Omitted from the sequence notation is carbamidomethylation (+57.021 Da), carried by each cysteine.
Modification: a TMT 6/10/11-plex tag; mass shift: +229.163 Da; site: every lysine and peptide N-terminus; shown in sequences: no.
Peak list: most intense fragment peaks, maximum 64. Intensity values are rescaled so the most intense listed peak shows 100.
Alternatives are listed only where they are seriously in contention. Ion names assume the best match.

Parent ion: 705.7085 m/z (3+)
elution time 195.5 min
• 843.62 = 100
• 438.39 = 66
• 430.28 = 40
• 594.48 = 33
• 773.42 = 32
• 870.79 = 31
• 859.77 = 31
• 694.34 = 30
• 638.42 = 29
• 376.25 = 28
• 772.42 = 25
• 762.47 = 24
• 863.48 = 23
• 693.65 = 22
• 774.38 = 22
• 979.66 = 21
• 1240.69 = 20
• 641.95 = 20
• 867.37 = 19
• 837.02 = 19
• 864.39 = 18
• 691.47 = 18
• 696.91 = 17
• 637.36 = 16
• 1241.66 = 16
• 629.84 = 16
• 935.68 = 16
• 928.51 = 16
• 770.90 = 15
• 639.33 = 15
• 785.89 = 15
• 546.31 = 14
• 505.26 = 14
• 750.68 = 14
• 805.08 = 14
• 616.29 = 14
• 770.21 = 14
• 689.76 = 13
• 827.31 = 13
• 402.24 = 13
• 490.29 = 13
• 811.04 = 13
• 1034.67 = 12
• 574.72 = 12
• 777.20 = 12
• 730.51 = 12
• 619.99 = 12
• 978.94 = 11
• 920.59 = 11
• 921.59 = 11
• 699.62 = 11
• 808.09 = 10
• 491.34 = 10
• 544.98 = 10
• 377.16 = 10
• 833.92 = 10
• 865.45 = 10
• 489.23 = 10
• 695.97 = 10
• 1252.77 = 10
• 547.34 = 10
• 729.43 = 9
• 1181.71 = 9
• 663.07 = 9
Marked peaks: y4 430.28; b5^2 438.39; b2 505.26; b8^2 594.48; y6 616.29; b9^2 629.84; b10^2 694.34; y7 729.43; b11^2 750.68; b12^2 785.89; b13^2 843.62; y16^2 863.48; y9 928.51; b15^2 935.68; y12 1240.69; y12 13C 1241.66
Best hit: CDRVDQLAAQLADLAAR - 99%
Mods: only the fixed ones; Explained intensity: 37%; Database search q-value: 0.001; Protein match: Vinculin (Vcl, P85972); Residues: 545-561; Residues whose order the peaks leave open: R3-D5, Q6-A8, L14-A15, A16-R17

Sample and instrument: Taxonomy: Rattus norvegicus. Conditions of this sample: strain: Han Wistar (RjHan:WI); time: 12 weeks on diet; diet: CDAA and CSAA animals mixed in one TMT plex. Proteolytic enzyme: trypsin. These are CID spectra acquired on Orbitrap Fusion Lumos. Fragments were measured at unit resolution, so match them within 0.5 m/z.